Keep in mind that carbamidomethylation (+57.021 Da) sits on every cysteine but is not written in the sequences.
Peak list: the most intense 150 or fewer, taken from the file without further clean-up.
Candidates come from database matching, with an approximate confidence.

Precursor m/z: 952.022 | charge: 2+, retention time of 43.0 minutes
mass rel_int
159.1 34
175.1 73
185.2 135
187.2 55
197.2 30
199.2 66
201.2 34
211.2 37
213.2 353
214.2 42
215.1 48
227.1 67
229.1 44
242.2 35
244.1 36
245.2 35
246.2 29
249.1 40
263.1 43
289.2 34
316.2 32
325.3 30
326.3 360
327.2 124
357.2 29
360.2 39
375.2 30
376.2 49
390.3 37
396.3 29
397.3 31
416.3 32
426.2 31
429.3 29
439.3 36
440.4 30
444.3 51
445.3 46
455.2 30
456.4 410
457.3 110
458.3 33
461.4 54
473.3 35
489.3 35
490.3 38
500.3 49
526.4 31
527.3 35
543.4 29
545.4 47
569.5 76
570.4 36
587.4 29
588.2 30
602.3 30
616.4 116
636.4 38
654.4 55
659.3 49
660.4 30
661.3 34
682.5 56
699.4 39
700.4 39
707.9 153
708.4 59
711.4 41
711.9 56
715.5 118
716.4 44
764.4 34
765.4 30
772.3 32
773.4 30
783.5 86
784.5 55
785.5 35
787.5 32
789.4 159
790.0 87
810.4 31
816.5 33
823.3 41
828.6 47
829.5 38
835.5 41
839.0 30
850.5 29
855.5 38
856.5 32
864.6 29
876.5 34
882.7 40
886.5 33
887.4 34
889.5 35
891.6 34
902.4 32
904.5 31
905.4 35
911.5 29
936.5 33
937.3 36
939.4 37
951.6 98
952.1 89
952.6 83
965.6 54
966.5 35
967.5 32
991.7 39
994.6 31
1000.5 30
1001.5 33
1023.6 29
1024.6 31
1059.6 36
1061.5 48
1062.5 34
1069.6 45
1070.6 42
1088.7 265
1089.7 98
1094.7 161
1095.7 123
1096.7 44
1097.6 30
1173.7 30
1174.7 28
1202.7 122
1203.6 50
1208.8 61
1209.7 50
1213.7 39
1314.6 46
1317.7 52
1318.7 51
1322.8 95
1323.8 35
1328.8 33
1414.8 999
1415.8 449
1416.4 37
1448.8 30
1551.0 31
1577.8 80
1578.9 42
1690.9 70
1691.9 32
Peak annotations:
y1 +R: 175.1
y3 +QL: 416.3
y4 +E: 545.4
y5 +A: 616.4
y6 +V: 715.5
y7 +L: 828.6
y8 +Y: 991.7
y9 +P: 1088.7
y10 +N: 1202.7
y11 +D: 1317.7
y12 +P: 1414.8
y12²⁺: 707.9
y13 +Y: 1577.8
y13²⁺: 789.4
y14 +L: 1690.9
b2 +VI: 213.2
b3 +L: 326.3
b4 +Y: 489.3
y4-H2O: 527.3
a2: 185.2
a4: 461.4
a7: 787.5
y6 13C: 716.4
y9 13C: 1089.7
y10 13C: 1203.6
y11 13C: 1318.7
y12 13C: 1415.8
y13 13C: 1578.9
y14 13C: 1691.9
Candidate: VILYPDNPYLVAEQLR
ID confidence: 0.99
Next best: n/a
Molecular formula: C89H139N21O25 | Monoisotopic mass: 1902.0251 Da | Share of listed intensity explained: 42% | Residues the ladder does not order: V1-I2, Q14-L15

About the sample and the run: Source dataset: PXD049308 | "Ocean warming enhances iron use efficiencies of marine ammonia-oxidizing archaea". The sample was prepared from Nitrosopumilus maritimus SCM1. Protein cleavage by trypsin. Instrument = Orbitrap Fusion. MS2 resolution: low (0.5 m/z tolerance).